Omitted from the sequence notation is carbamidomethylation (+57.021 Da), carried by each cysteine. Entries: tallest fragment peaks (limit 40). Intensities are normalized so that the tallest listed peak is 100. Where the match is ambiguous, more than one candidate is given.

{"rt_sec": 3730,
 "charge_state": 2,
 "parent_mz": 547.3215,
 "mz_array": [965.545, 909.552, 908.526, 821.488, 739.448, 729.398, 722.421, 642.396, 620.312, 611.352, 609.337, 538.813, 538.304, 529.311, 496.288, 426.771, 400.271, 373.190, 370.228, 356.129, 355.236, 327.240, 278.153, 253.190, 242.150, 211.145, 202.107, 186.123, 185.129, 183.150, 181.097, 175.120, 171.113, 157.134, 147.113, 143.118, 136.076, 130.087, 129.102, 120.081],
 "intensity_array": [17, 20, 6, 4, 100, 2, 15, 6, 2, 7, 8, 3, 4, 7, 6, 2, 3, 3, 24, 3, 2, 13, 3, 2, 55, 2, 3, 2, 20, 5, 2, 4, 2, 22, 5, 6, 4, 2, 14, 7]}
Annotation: y1 +R at 175.120, y4 +YLS at 538.304, y5 +A at 609.337, y6 +L at 722.421, y7 +V at 821.488, y8 +S at 908.526, y9 +G at 965.545, b2 +KG at 186.123, precursor-NH3++ at 538.813, imm Y at 136.076
First choice: KGSVLAYLSR
Probability: 0.99
Could also be: nothing close
Modifications: none | Elemental formula: C49H84N14O14 | Theoretical neutral mass: 1092.6291 Da | Intensity explained: 16% | Bonds covered: 7 of 9 | Source protein: Stress-induced-phosphoprotein 1 (HOP, Q5CCL7) | Neutral mass: 1092.628 Da | Order not fixed by the main ion series: Y7-S9

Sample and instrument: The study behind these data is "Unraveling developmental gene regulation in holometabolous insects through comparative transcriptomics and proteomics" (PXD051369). Source organism: Bombyx mori. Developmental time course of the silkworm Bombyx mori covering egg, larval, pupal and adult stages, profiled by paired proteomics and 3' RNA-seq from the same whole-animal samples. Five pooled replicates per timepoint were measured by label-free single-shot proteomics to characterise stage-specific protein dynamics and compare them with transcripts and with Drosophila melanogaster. Experimental condition: material: whole animal; time: pupa, day 3 post-pupation; stage: pupa. Proteolytic enzyme: trypsin. Setup: Orbitrap Exploris 480, HCD.